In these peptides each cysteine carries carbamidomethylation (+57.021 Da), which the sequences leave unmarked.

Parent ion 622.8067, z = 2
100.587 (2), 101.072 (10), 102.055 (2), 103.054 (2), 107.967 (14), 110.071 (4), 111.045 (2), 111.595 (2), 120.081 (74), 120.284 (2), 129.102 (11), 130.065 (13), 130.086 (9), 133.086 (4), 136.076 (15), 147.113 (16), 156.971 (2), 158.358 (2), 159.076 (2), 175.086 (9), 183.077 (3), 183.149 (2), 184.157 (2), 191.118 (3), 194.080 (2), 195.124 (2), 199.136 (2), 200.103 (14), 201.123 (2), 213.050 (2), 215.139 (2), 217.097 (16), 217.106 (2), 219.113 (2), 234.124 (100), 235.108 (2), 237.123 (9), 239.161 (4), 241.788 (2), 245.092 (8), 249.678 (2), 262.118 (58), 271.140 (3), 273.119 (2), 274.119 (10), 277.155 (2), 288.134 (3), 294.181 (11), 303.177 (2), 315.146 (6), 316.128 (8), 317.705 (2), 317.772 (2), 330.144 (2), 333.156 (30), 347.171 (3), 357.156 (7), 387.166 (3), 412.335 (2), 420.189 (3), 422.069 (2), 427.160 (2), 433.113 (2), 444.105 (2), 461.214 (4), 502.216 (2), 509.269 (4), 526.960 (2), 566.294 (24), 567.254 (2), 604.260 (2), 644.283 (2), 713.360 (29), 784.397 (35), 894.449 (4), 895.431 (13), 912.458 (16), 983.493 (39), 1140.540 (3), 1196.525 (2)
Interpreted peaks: 147.11 is y1, 294.18 is y2, 509.27 is y4, 566.29 is y5, 713.36 is y6, 784.40 is y7, 912.46 is y8, 983.49 is y9, 262.12 is b2, 333.16 is b3, 461.21 is b4, 129.10 is y1-H2O, 130.09 is y1-NH3, 277.16 is y2-NH3, 894.45 is y8-H2O, 895.43 is y8-NH3, 245.09 is b2-NH3, 315.15 is b3-H2O, 316.13 is b3-NH3, 234.12 is a2, 191.12 is FA-CO internal, 200.10 is AQ internal, 219.11 is FA internal, 271.14 is AQA internal, 273.12 is GSQ internal, 347.17 is FAQ internal, 420.19 is FGSQ internal, 101.07 is imm(Q), 120.08 is imm(F)
Call: NFAQAFGSQFK
P(correct): 0.99
Calculated mass: 1243.5986 Da
Error: +0.2 ppm
Source protein: Zinc finger protein 281 (ZNF281, Q9Y2X9)
Taxon: Homo sapiens
Measured neutral mass: 1243.599 Da
Order taken from the database: N1-F2, S8-Q9

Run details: The sample was obtained from Homo sapiens. Ni-NTA purification of 6His-SUMO2(T90K) conjugates from HEK293 cell lysates, Lys-C (optionally Glu-C) digestion, anti-diGly-lysine peptide immunoprecipitation, LC-MS/MS on Q Exactive. Sample details: material: cells; method: Q Exactive LC-MS/MS. Peptide fragmentation: HCD.